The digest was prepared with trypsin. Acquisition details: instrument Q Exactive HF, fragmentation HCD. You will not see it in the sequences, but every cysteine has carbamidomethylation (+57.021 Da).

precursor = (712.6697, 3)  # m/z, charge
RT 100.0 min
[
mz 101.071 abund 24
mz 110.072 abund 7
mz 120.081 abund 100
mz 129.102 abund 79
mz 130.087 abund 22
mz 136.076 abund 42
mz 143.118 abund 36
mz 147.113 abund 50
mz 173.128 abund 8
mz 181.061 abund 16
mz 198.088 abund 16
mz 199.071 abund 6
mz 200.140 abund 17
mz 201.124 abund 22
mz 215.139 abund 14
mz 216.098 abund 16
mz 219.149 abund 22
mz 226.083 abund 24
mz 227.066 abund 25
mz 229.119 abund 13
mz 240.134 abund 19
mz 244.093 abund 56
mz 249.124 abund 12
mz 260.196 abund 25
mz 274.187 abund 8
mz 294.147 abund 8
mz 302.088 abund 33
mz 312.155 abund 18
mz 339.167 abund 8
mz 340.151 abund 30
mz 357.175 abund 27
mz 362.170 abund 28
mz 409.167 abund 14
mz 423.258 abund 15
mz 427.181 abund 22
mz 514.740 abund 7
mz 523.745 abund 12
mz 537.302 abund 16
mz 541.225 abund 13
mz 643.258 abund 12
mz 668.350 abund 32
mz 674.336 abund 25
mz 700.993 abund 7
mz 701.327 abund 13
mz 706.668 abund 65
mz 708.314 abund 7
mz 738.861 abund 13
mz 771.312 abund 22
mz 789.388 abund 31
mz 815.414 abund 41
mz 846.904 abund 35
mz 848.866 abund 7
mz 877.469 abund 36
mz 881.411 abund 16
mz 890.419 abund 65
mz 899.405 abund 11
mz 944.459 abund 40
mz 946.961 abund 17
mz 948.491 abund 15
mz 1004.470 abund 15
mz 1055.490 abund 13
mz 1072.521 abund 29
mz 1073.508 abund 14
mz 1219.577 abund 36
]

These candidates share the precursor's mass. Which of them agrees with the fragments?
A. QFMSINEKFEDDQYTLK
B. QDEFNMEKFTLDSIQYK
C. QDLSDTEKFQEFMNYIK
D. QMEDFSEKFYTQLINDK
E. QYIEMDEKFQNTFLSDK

C fits best. Matches (b and y ions) = 3 for A, 4 for B, 18 for C, 2 for D and 2 for E.

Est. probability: 0.99
Identified fragments: 101.071 is a(1), 120.081 is Imm-F, 129.102 is y(1)-H2O, 130.087 is y(1)-NH3, 136.076 is Imm-Y, 147.113 is y(1), 173.128 is internal LS-CO, 201.124 is internal LS, 216.098 is a(2), 226.083 is b(2)-H2O, 227.066 is b(2)-NH3, 229.119 is internal DL, 244.093 is b(2), 260.196 is y(2), 339.167 is b(3)-H2O, 340.151 is b(3)-NH3, 357.175 is b(3), 423.258 is y(3), 427.181 is b(4)-NH3, 523.745 is b(9)-H2O++, 537.302 is y(4), 541.225 is b(5)-H2O, 643.258 is b(6)-NH3, 668.350 is y(5), 674.336 is y(10)++, 706.668 is p-H2O+++, 738.861 is y(11)++, 771.312 is b(7)-H2O, 789.388 is y(12)++, 815.414 is y(6), 846.904 is y(13)++, 848.866 is b(14)-NH3++, 881.411 is y(14)-H2O++, 890.419 is y(14)++, 899.405 is b(8)-H2O, 944.459 is y(7), 946.961 is y(15)++, 1004.470 is y(16)++, 1055.490 is y(8)-NH3, 1072.521 is y(8), 1219.577 is y(9)